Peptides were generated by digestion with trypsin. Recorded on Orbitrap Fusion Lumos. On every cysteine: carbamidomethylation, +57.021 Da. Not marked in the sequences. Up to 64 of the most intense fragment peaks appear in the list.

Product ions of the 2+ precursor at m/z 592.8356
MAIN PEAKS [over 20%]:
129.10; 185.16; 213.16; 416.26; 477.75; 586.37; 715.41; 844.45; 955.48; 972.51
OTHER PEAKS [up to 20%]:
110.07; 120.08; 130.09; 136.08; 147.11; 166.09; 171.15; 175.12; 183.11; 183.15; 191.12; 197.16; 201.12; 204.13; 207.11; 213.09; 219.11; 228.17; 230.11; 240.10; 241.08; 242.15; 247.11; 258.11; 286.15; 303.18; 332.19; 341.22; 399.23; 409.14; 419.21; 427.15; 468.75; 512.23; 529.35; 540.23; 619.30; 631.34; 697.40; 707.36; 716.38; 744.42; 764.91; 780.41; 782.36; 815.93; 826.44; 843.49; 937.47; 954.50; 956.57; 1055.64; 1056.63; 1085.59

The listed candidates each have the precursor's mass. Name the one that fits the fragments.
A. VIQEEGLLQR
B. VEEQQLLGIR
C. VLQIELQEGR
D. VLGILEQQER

It is A, VIQEEGLLQR.

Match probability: 0.99
Fragment annotation:
* 175.12 = y1
* 185.16 = a2
* 213.16 = b2
* 230.11 = int. QE-28
* 240.10 = int. QE-18
* 242.15 = int. IQ
* 258.11 = int. QE
* 286.15 = y2-17
* 303.18 = y2
* 341.22 = b3
* 399.23 = y3-17
* 416.26 = y3
* 477.75 = y8-18^2
* 529.35 = y4
* 586.37 = y5
* 697.40 = y6-18
* 715.41 = y6
* 826.44 = y7-18
* 844.45 = y7
* 954.50 = y8-18
* 955.48 = y8-17
* 972.51 = y8
* 1085.59 = y9